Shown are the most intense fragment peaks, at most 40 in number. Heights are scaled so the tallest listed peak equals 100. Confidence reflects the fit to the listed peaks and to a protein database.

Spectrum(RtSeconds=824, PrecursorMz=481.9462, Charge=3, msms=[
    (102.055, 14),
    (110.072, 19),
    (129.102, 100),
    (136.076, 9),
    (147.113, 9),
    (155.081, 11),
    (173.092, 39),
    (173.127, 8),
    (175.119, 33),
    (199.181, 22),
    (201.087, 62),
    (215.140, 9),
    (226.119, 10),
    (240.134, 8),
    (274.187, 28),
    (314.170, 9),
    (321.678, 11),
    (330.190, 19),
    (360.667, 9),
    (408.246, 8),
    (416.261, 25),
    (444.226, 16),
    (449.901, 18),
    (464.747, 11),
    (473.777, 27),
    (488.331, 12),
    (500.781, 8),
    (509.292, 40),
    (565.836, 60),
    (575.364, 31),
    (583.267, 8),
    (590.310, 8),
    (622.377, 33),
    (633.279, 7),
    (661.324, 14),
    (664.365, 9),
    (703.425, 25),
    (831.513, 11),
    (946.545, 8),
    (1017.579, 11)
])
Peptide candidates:
1) AEIIADKQSGKKR - firm, 99%
Elemental formula: C61H110N20O20
Precursor error: -2.6 ppm
Intensity explained: 55%
Backbone bonds with an ion: 9 of 12
From protein: Heterogeneous nuclear ribonucleoprotein A0 (HNRNPA0, Q13151)
Precursor neutral mass: 1442.817 Da
Peak assignments: 102.055 is imm. E; 173.092 is a2; 175.119 is y1; 201.087 is b2; 314.170 is b3; 416.261 is y7 2+; 473.777 is y8 2+; 488.331 is y4; 500.781 is y9-NH3 2+; 509.292 is y9 2+; 565.836 is y10 2+; 575.364 is y5; 622.377 is y11 2+; 703.425 is y6; 831.513 is y7; 946.545 is y8; 1017.579 is y9

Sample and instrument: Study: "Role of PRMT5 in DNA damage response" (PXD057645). The sample was prepared from Homo sapiens. The study examines PRMT5, a symmetric arginine dimethyltransferase, and its interacting nuclear and mitochondrial proteins in human cells, and evaluates arginine methylation of these partners. Peptides were generated by digestion with trypsin. Acquired on Orbitrap Exploris 240 with HCD.